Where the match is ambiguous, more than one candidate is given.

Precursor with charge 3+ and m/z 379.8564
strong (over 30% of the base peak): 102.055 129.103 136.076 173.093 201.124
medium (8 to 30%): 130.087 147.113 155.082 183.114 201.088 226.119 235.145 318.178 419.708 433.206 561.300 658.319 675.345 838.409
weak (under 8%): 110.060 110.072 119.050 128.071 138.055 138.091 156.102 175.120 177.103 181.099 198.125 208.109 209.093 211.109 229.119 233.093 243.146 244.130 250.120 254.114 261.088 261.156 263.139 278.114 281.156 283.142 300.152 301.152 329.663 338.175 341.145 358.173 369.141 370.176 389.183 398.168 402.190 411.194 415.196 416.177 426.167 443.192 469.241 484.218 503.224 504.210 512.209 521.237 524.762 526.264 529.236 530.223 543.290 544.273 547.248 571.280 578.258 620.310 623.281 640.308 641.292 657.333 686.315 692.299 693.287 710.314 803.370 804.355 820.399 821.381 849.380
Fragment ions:
102.055	immonium E
129.103	y1-H2O
130.087	y1-NH3
136.076	immonium Y
147.113	y1
173.093	a2
201.088	b2
201.124	int(EV-CO)
211.109	int(EV-H2O)
229.119	int(EV)
235.145	int(VY-CO)
243.146	y2-H2O
244.130	y2-NH3
250.120	int(YN-CO)
261.156	y2
263.139	int(VY)
278.114	int(YN)
281.156	y5++
301.152	y3-NH3
318.178	y3
329.663	y6-NH3++
338.175	y6++
358.173	int(NKD)
411.194	y7-NH3++
415.196	y4-H2O
416.177	y4-NH3
419.708	y7++
433.206	y4
469.241	y8++
521.237	int(YNKD)
524.762	y9-H2O++
543.290	y5-H2O
544.273	y5-NH3
561.300	y5
657.333	y6-H2O
658.319	y6-NH3
675.345	y6
821.381	y7-NH3
838.409	y7
Rank 1: AEVYNKDGNK 0.99
Mods: none | Molecular formula: C48H76N14O18 | Monoisotopic mass: 1136.5462 Da | Precursor error: +1.0 ppm | Explained intensity: 80% | Bond coverage: 8 of 9 | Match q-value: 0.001 | Precursor neutral mass: 1136.547 Da | Peptide ends: one end was not made by the enzyme | Residues whose order the peaks leave open: A1-E2

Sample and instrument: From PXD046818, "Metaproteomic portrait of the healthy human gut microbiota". Experimental condition: organism: human gut metagenome; material: feces; clinical group: healthy. Protease: trypsin. Recorded with HCD fragmentation (instrument: orbitrap).